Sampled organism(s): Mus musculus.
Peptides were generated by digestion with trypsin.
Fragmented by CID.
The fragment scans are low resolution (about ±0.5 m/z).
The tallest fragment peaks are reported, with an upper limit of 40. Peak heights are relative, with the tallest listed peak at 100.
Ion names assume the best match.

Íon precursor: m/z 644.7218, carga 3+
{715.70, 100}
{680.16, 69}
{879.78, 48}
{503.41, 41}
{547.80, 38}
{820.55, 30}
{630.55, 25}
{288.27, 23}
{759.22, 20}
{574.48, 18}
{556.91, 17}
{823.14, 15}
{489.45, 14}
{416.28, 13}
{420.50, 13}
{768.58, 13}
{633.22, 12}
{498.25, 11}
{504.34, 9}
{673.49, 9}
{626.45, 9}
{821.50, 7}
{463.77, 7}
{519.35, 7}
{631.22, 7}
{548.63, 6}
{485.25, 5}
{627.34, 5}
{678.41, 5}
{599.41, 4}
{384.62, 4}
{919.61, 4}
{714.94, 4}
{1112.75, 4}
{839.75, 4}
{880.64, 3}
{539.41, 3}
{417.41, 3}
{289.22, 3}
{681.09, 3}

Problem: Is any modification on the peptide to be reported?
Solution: Yes, it bears a TMT 6/10/11-plex tag on the N-terminus.

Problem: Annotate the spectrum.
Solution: 288.27 y2 +LR; 416.28 y3 +Q; 503.41 y4 +S; 574.48 y5 +A; 673.49 y6 +V; 820.55 y7 +F; 919.61 y8 +V; 547.80 y10++ +SS; 768.58 b5; 839.75 b6 +A; 420.50 b6++; 1112.75 b9 +SSV; 556.91 b9++; 680.16 b11++ +FV; 715.70 b12++ +A; 759.22 b13++ +S; 823.14 b14++ +Q; 879.78 b15++ +L; 630.55 b10++ or y12-H2O++; 417.41 y3 iso1; 504.34 y4 iso1; 821.50 y7 iso1

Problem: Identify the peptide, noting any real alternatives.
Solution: (tmt)-QLLAIASSVFVASQLR (confident, 99%)

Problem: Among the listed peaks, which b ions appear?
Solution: b5, b6, b9, b11, b12, b13, b14 and b15.

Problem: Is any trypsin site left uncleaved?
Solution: Zero.

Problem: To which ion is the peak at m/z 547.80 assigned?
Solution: Peak at m/z 547.80, assigned y10++: the last 10 residues (SSVFVASQLR), charge 2+.

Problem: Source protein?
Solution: Propionyl-CoA carboxylase alpha chain, mitochondrial (Pcca, Q91ZA3), residues 520 to 535.